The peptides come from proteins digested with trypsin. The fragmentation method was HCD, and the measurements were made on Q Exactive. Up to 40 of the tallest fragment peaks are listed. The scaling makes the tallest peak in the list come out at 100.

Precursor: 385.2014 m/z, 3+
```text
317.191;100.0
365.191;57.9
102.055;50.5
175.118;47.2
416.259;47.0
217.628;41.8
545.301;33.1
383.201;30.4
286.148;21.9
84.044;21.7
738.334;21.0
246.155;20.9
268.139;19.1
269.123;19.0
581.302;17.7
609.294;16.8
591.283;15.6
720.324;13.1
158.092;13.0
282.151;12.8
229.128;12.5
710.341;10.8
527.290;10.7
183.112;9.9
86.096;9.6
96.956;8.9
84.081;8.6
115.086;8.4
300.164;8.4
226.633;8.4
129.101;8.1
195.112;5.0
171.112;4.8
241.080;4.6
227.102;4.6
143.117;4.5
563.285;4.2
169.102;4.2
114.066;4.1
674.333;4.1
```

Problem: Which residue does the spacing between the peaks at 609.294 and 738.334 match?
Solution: Gap 129.040: glutamate (E), residue mass 129.043.

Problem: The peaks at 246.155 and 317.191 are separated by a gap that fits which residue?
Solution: Subtraction gives 71.036, which matches the residue mass of alanine (A) (71.037).

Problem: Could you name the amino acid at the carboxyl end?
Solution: Arginine [R].

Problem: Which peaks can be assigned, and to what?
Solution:
84.044	imm E-H2O
102.055	a1
143.117	int VA-CO
158.092	y1-NH3
171.112	int VA
175.118	y1
195.112	int PP
227.102	int PE
229.128	y2-NH3
246.155	y2
268.139	b2-H2O
269.123	b2-NH3
286.148	b2
300.164	y3-NH3
317.191	y3
365.191	b3-H2O
383.201	b3
416.259	y4
527.290	y5-H2O
545.301	y5
581.302	a5
591.283	b5-H2O
609.294	b5
710.341	a6
720.324	b6-H2O
738.334	b6

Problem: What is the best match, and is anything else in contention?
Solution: ERPPEEVAAR (probable, 90%)

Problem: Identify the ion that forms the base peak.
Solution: The peak at m/z 317.191 is y3: the last 3 residues (AAR), charge 1+.

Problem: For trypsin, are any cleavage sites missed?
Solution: No.